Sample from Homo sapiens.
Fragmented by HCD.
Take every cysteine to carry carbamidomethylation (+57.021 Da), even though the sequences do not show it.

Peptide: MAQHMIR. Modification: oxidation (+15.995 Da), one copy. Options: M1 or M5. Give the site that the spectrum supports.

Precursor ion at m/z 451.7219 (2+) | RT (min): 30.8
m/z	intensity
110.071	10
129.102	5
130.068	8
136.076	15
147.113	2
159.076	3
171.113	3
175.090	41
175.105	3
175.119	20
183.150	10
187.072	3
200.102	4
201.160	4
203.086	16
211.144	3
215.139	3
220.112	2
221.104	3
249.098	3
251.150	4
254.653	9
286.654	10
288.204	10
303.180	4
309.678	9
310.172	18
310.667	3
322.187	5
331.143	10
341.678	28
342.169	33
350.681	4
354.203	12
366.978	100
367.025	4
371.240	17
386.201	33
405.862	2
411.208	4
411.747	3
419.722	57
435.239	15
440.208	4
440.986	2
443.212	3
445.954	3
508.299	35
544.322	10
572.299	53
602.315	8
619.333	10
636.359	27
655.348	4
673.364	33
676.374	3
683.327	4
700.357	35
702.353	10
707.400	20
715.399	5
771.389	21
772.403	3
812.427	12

There is a fit between y6(2+) at 386.201, y4 at 572.299 and y5 at 700.357 and M5, and none between y6(2+) at 386.201, y4 at 572.299 and y5 at 700.357 and M1. Answer: M5 (MAQHM[+15.9949]IR).

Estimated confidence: 0.99
Annotation: 110.071 (immonium H), 175.090 (a2), 175.119 (y1), 203.086 (b2), 254.653 (y4-CH4SO(2+)), 286.654 (y4(2+)), 288.204 (y2), 331.143 (b3), 342.169 (y5-NH3(2+)), 350.681 (y5(2+)), 354.203 (y6-CH4SO(2+)), 371.240 (y3-CH4SO), 386.201 (y6(2+)), 419.722 (p-CH4SO(2+)), 435.239 (y3), 443.212 (p-NH3(2+)), 508.299 (y4-CH4SO), 572.299 (y4), 636.359 (y5-CH4SO), 683.327 (y5-NH3), 700.357 (y5), 707.400 (y6-CH4SO), 771.389 (y6)